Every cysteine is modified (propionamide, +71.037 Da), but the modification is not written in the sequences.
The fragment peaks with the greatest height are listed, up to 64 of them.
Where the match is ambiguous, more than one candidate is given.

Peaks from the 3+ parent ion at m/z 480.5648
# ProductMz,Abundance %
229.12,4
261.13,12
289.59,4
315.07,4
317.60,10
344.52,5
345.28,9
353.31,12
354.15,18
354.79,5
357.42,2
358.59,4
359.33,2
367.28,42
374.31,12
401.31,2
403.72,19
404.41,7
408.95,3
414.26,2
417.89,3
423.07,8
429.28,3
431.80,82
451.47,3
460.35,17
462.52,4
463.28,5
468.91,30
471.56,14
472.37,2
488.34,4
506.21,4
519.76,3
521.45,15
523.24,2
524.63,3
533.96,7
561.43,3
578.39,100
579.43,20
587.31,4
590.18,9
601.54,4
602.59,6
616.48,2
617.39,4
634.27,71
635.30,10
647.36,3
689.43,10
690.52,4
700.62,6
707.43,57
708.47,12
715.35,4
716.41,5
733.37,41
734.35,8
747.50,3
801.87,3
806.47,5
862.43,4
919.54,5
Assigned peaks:
| m/z | ion |
|---|---|
| 261.13 | y2 |
| 374.31 | y3 |
| 521.45 | y4 |
| 578.39 | y5 |
| 707.43 | y6 |
| 354.15 | y6 2+ |
| 806.47 | y7 |
| 403.72 | y7 2+ |
| 506.21 | b4 |
| 634.27 | b5 |
| 733.37 | b6 |
| 367.28 | b6 2+ |
| 862.43 | b7 |
| 431.80 | b7 2+ |
| 919.54 | b8 |
| 460.35 | b8 2+ |
| 689.43 | y6-H2O |
| 345.28 | y6-H2O 2+ |
| 715.35 | b6-H2O |
| 590.18 | y10 2+ or b10 2+ |
| 579.43 | y5 isotope |
| 635.30 | b5 isotope |
| 690.52 | y6-H2O isotope |
| 708.47 | y6 isotope |
| 734.35 | b6 isotope |
ID: FNDEQVEGFINK
Chance of being right: 99%
Other candidates: none
Modifications: none | Molecular formula: C64H94N16O22 | Theoretical neutral mass: 1438.6729 Da | Mass error: -0.2 ppm | Bonds covered: 7 of 11

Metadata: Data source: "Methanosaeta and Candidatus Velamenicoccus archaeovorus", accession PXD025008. Proteolytic enzyme: trypsin. Note that the data were acquired on LTQ Orbitrap Velos with CID fragmentation. Fragment tolerance: 0.5 m/z.